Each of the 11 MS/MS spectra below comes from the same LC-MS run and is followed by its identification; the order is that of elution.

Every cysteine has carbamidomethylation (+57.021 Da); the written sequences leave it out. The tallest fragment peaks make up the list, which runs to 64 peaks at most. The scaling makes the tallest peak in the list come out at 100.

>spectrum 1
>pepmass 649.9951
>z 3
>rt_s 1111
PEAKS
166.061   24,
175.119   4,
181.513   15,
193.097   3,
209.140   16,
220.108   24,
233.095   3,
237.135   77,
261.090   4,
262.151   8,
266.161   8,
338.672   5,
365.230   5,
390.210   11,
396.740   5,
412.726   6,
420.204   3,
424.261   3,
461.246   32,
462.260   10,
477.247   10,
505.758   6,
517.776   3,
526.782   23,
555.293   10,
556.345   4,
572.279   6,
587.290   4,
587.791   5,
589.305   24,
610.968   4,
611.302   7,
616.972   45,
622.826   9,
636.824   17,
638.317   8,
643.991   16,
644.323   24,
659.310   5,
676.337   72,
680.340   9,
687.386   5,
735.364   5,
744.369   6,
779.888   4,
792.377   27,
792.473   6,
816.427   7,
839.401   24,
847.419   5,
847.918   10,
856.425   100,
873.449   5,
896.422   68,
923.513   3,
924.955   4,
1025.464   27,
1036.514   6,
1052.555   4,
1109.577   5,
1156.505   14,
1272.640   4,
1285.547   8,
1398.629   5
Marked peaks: {"175.119": "y1+", "262.151": "y2+", "390.210": "y3+", "461.246": "y4+", "589.305": "y5+", "676.337": "y6+", "338.672": "y6++", "839.401": "y7+", "420.204": "y7++", "896.422": "y8+", "1025.464": "y9+", "1156.505": "y10+", "1285.547": "y11+", "1398.629": "y12+", "792.377": "y14++", "856.425": "y15++", "924.955": "y16++", "616.972": "y16+++", "237.135": "b2+", "365.230": "b3+", "792.473": "b7+", "396.740": "b7++", "923.513": "b8+", "462.260": "b8++", "1052.555": "b9+", "526.782": "b9++", "1109.577": "b10+", "555.293": "b10++", "1272.640": "b11+", "636.824": "b11++", "680.340": "b12++", "744.369": "b13++", "779.888": "b14++", "572.279": "y5-NH3+", "659.310": "y6-NH3+", "847.419": "y15-H2O++", "847.918": "y15-NH3++", "517.776": "b9-H2O++", "735.364": "b13-H2O++", "209.140": "a2+", "643.991": "precursor-H2O+++", "644.323": "precursor-NH3+++", "233.095": "internal-EM-CO", "261.090": "internal-EM", "266.161": "internal-HK"}
Proposed peptides:
  VHKGKLEMEGYSQAQSR (prob. 99%)
Intensity explained: 83%
Neutral mass: 1946.963 Da
Order taken from the database: G4-K5

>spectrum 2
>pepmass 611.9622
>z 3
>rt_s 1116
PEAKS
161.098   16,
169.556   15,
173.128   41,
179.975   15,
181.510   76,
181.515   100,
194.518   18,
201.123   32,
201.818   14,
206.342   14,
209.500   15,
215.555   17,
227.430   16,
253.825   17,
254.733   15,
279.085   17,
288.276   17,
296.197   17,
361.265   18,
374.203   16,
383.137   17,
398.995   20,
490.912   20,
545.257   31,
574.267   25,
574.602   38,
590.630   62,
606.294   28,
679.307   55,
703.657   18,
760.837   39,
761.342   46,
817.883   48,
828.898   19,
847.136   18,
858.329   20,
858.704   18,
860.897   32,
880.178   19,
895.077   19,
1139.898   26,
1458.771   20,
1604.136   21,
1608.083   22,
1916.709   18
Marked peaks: {"858.329": "y7+", "679.307": "y11++", "760.837": "y12++", "545.257": "y13+++", "860.897": "y14++", "574.267": "y14+++", "201.123": "b2+", "828.898": "y14-CH4SO++", "296.197": "b3-H2O+", "173.128": "a2+", "590.630": "precursor-CH4SO+++", "574.602": "y14+++ 13C", "761.342": "y12++ 13C"}
Proposed peptides:
  LSIYKENKETM(ox)SSCK (prob. 90%)
Intensity explained: 38%
Neutral mass: 1832.865 Da
Order taken from the database: K5-K8, E9-K15

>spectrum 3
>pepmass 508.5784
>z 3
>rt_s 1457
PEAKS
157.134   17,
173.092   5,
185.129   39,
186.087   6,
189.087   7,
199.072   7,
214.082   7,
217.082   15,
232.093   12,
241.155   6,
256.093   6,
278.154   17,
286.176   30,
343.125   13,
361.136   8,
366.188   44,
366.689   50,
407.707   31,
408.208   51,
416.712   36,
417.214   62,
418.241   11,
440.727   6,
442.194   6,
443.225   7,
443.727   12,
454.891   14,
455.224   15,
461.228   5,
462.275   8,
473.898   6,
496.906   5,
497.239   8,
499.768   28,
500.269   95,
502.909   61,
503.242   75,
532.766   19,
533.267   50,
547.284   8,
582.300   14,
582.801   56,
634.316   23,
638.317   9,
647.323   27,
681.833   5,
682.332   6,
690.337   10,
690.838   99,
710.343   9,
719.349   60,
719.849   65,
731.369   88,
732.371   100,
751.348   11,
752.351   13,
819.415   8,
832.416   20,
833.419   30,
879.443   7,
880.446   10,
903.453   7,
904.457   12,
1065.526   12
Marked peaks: {"278.154": "y2+", "462.275": "y4+", "751.348": "y6+", "879.443": "y7+", "532.766": "y9++", "582.300": "y10++", "690.337": "y12++", "232.093": "b3+", "361.136": "b4+", "214.082": "b3-H2O+", "343.125": "b4-H2O+", "442.194": "b5-H2O+"}
Proposed peptides:
  SGSEVGQKCEALMK (prob. 90%)
Intensity explained: 8%
Neutral mass: 1522.713 Da
Order taken from the database: S1-G2, G6-Q7, C9-E10, A11-L12, M13-K14

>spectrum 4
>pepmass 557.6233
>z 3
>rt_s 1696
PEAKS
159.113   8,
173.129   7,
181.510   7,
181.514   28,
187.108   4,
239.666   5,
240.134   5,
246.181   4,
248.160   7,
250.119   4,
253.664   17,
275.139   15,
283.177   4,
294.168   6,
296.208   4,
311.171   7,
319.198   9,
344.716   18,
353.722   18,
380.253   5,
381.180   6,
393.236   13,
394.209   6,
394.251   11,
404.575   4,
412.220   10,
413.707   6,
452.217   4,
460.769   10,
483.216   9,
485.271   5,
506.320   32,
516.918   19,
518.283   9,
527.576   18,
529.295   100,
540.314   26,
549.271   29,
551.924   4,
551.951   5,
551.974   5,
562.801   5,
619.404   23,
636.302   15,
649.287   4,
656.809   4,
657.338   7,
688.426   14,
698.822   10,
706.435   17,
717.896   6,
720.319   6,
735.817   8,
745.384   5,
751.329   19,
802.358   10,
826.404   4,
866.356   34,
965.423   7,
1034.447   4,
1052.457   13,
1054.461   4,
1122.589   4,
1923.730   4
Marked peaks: {"381.180": "y3+", "452.217": "y4+", "549.271": "y5+", "275.139": "y5++", "636.302": "y6+", "751.329": "y7+", "866.356": "y8+", "965.423": "y9+", "483.216": "y9++", "1052.457": "y10+", "294.168": "b2+", "393.236": "b3+", "506.320": "b4+", "253.664": "b4++", "619.404": "b5+", "706.435": "b6+", "353.722": "b6++", "460.769": "b8++", "518.283": "b9++", "1122.589": "b10+", "485.271": "y5-CH4SO+", "802.358": "y8-CH4SO+", "1034.447": "y10-H2O+", "688.426": "b6-H2O+", "344.716": "b6-H2O++", "394.251": "b7-H2O++", "551.951": "precursor-NH3+++", "159.113": "internal-SV-CO", "187.108": "internal-SV"}
Proposed peptides:
  RHVLISVDDSPASM(ox)K (prob. 99%)
Intensity explained: 51%
Neutral mass: 1669.848 Da
Order taken from the database: R1-H2, S13-K15

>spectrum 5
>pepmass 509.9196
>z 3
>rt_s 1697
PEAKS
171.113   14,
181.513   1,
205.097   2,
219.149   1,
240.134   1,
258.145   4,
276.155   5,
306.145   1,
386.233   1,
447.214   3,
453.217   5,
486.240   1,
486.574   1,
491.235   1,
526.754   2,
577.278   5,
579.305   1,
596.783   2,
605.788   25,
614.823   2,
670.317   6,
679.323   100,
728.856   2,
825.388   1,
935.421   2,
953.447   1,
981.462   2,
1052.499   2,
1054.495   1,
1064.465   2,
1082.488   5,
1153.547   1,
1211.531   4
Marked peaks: {"276.155": "y2+", "981.462": "y7+", "491.235": "y7++", "1052.499": "y8+", "526.754": "y8++", "1153.547": "y9+", "577.278": "y9++", "605.788": "y10++", "679.323": "y11++", "453.217": "y11+++", "728.856": "y12++", "486.240": "y12+++", "171.113": "b2+", "258.145": "y2-H2O+", "596.783": "y10-H2O++", "670.317": "y11-H2O++", "205.097": "internal-FG", "306.145": "internal-FGT", "486.574": "y12+++ 13C"}
Proposed peptides:
  AVFGTAYREQEEK (prob. 99%)
Intensity explained: 87%
Neutral mass: 1526.737 Da
Order taken from the database: Y7-E11, E12-K13

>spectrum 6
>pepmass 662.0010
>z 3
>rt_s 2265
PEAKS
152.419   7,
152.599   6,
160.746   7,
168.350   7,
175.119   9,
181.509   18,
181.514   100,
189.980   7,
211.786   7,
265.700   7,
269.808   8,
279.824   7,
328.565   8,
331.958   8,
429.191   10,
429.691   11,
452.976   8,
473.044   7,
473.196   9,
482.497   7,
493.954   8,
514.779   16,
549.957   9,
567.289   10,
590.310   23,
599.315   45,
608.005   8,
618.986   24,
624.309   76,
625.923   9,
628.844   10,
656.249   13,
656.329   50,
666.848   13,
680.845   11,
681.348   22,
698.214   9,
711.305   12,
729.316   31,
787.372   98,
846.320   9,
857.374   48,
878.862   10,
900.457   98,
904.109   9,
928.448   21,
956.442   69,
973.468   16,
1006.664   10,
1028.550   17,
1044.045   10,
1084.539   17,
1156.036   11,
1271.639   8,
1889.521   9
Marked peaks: {"175.119": "y1+", "567.289": "y5+", "624.309": "y6+", "787.372": "y7+", "900.457": "y8+", "1028.550": "y9+", "514.779": "y9++", "618.986": "y16+++", "729.316": "b6+", "857.374": "b7+", "429.191": "b7++", "956.442": "b8+", "1084.539": "b9+", "599.315": "b10++", "680.845": "b11++", "711.305": "b6-H2O+", "590.310": "b10-H2O++", "928.448": "a8+", "656.329": "precursor-NH3+++"}
Proposed peptides:
  EQREADQVKLYGFSSAR (prob. 99%)
Intensity explained: 61%
Neutral mass: 1982.981 Da
Order taken from the database: Q2-D6, F13-A16

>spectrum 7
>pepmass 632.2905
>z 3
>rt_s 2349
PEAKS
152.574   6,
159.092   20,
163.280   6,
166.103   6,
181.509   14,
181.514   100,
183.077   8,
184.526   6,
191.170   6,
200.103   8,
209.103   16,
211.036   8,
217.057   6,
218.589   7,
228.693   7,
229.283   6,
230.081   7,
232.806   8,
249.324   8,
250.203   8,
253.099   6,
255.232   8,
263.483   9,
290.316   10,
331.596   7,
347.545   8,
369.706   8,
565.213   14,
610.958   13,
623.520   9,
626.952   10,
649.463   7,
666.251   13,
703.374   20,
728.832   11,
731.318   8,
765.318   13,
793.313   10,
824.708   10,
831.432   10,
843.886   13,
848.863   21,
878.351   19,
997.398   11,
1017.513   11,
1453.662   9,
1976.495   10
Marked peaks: {"703.374": "y6+", "831.432": "y7+", "1017.513": "y8+", "728.832": "y11++", "843.886": "y13++", "209.103": "b2+", "731.318": "b6+", "878.351": "b7+", "610.958": "precursor-CH4SO+++", "159.092": "W immonium"}
Proposed peptides:
  HAMVYEM(ox)WQDDVKAR (prob. 90%)
Intensity explained: 25%
Neutral mass: 1893.850 Da
Order taken from the database: H1-A2, M3-V4, Y5-E6, D10-R15

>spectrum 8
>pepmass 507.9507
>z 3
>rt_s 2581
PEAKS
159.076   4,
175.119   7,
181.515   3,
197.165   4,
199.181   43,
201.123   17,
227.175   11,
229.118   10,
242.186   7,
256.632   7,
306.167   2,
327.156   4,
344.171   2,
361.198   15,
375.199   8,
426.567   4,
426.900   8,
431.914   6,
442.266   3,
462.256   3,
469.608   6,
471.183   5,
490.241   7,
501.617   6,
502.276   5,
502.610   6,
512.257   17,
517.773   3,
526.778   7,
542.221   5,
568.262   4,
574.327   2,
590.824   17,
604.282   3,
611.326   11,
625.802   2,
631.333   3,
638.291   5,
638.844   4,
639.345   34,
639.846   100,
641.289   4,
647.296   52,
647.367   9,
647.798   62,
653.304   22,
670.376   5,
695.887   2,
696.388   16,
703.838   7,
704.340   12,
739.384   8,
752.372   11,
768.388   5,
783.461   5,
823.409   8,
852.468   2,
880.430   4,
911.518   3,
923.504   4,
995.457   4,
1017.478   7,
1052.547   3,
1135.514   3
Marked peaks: {"175.119": "y1+", "375.199": "y3+", "512.257": "y4+", "256.632": "y4++", "611.326": "y5+", "306.167": "y5++", "739.384": "y6+", "852.468": "y7+", "923.504": "y8+", "462.256": "y8++", "1052.547": "y9+", "526.778": "y9++", "590.824": "y10++", "647.367": "y11++", "431.914": "y11+++", "469.608": "y12+++", "229.118": "b2+", "670.376": "b6+", "783.461": "b7+", "911.518": "b8+", "574.327": "b10++", "517.773": "y9-H2O++", "201.123": "a2+", "502.276": "precursor-NH3+++", "442.266": "internal-LKEA", "502.610": "precursor-NH3+++ 13C"}
Proposed peptides:
  DLLKEAIQVHAER (prob. 99%)
Intensity explained: 26%
Neutral mass: 1520.830 Da
Order taken from the database: A11-E12

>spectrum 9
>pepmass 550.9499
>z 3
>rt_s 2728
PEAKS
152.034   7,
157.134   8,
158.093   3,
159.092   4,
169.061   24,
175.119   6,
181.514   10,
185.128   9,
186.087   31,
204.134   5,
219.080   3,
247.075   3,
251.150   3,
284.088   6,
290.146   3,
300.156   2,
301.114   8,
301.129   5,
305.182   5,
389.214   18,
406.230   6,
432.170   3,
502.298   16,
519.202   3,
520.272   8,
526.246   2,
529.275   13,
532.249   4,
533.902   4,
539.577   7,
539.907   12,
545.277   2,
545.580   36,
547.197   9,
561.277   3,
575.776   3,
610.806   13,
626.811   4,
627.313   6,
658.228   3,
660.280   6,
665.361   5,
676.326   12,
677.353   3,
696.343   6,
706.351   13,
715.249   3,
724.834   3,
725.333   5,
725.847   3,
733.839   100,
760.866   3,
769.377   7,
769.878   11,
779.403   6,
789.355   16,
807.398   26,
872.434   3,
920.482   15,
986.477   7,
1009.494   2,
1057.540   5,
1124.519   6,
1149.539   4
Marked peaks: {"175.119": "y1+", "290.146": "y2+", "389.214": "y3+", "502.298": "y4+", "665.361": "y5+", "779.403": "y6+", "1009.494": "y8+", "1124.519": "y9+", "626.811": "y10++", "769.377": "y13++", "185.128": "b2+", "300.156": "b3+", "872.434": "b8+", "986.477": "b9+", "1149.539": "b10+", "158.093": "y1-NH3+", "760.866": "y13-NH3++", "157.134": "a2+", "545.277": "precursor-NH3+++", "627.313": "y10++ 13C", "769.878": "y13++ 13C"}
Proposed peptides:
  LADVKDTENYLVDR (prob. 99%)
Intensity explained: 22%
Neutral mass: 1649.828 Da
Order taken from the database: T7-E8
Another precursor seems to contribute: GQDMYHITWNTTGK (3+, m/z 551.26): b2+ 186.087, y2+ 204.134, b3+ 301.114, y3+ 305.182, y4+ 406.230, y5+ 520.272, y6+ 706.351, y7+ 807.398, y8+ 920.482, y9+ 1057.540

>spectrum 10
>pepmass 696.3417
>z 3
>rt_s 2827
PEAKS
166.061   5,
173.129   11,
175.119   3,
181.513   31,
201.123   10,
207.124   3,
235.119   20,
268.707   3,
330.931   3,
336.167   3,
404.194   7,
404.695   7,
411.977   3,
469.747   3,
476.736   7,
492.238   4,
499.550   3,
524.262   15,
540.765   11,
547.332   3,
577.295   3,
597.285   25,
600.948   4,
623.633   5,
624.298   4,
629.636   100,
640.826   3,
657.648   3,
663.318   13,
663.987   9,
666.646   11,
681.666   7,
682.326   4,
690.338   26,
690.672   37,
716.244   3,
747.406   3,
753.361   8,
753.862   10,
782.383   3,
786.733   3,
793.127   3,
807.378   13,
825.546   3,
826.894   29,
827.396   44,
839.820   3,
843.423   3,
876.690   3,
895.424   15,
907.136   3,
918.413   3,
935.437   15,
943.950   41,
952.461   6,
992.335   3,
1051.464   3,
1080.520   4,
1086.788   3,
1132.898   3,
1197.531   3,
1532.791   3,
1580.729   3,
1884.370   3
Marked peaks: {"175.119": "y1+", "524.262": "y3+", "807.378": "y6+", "404.194": "y6++", "935.437": "y7+", "753.361": "y12++", "826.894": "y13++", "895.424": "y14++", "597.285": "y14+++", "943.950": "y15++", "629.636": "y15+++", "663.318": "y16+++", "201.123": "b2+", "640.826": "b11++", "782.383": "b14++", "918.413": "y7-NH3+", "173.129": "a2+", "690.338": "precursor-H2O+++", "690.672": "precursor-NH3+++", "336.167": "internal-TPH", "404.695": "y6++ 13C", "753.862": "y12++ 13C", "827.396": "y13++ 13C"}
Proposed peptides:
  VTPHFGRIEDQPADWYR (prob. 99%)
Intensity explained: 68%
Neutral mass: 2086.003 Da
Order taken from the database: G6-D10, P12-D14, W15-Y16

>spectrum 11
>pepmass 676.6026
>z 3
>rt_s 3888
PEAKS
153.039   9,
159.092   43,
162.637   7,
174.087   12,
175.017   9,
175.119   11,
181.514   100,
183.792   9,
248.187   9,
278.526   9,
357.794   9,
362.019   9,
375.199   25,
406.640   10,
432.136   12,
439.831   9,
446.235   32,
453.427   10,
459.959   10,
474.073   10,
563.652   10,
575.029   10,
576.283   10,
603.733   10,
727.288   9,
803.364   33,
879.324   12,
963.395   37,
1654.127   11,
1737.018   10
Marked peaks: {"175.119": "y1+", "375.199": "y3+", "446.235": "y4+", "803.364": "y7+", "963.395": "y8+", "432.136": "b4+", "879.324": "b7+", "174.087": "a2+", "159.092": "W immonium"}
Proposed peptides:
  NSDDWFNWCNNEAAER (prob. 90%)
Intensity explained: 43%
Neutral mass: 2026.786 Da
Order taken from the database: N1-D4, W5-N7, N10-E12, A14-E15

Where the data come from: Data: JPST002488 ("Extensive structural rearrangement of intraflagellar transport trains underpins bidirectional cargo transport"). Source species: Chlamydomonas reinhardtii. Experimental condition: strain: CC-4422 (dhc1b-3, mt+); genotype: dhc1b-3 temperature-sensitive dynein-2 heavy chain mutant; material: cilia; treatment: 34 °C for 10 hours, in situ DSSO cross-linking; medium: Tris-acetate-phosphate (TAP); extract: DSSO cross-linked peptides, size exclusion chromatography fraction; fraction: SEC B12. enzyme=trypsin. The mass spectrometer was Orbitrap Eclipse.